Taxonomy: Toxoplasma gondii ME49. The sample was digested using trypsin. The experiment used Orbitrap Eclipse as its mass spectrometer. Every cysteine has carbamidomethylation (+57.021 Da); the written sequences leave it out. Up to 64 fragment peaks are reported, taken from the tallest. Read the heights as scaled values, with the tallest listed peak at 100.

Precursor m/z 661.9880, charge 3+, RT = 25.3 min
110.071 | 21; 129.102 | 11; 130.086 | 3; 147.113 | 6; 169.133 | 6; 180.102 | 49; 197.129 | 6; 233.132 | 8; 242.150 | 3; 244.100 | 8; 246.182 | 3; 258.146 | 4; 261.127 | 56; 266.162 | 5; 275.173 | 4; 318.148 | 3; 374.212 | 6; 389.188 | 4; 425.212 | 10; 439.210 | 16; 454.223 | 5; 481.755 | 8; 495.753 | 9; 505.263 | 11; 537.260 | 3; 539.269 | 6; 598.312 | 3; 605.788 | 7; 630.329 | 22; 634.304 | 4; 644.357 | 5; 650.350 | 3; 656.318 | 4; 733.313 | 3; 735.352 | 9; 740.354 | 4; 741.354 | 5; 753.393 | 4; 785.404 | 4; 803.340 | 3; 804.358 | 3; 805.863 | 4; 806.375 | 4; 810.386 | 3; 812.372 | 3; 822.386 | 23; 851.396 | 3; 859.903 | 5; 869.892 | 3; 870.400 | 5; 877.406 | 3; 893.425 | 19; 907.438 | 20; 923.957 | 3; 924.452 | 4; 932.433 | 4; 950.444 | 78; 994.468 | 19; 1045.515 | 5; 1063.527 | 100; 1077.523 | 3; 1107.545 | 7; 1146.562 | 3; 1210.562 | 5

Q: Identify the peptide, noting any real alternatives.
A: {"HKNVTCHLSPCFEQVK": "very strong, 99%"}

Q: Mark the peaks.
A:
110.071 → immonium H
907.438 → y7+
994.468 → y8+
439.210 → b7++
129.102 → y1-H2O+
495.753 → b8++
1107.545 → y9+
147.113 → y1+
539.269 → b9++
859.903 → y14++
870.400 → b14++ M+1
266.162 → b2+
454.223 → y7++
741.354 → b12++
924.452 → y15++ M+1
740.354 → b6+
656.318 → precursor-NH3+++
805.863 → b13++
246.182 → y2+
869.892 → b14++
877.406 → b7+
650.350 → y5+
923.957 → y15++
130.086 → y1-NH3+
1077.523 → b9+
851.396 → y14-NH3++
810.386 → y6+
Further peaks fit a co-eluting peptide: IM[Oxidation]IGASTETEQK/2 at m/z 662.33, with b2+ 261.127, y2+ 275.173, b3+ 374.212, y4+ 505.263, y5+ 634.304, y6+ 735.352, y7+ 822.386, y8+ 893.425, y9+ 950.444, y10+ 1063.527, y11+ 1210.562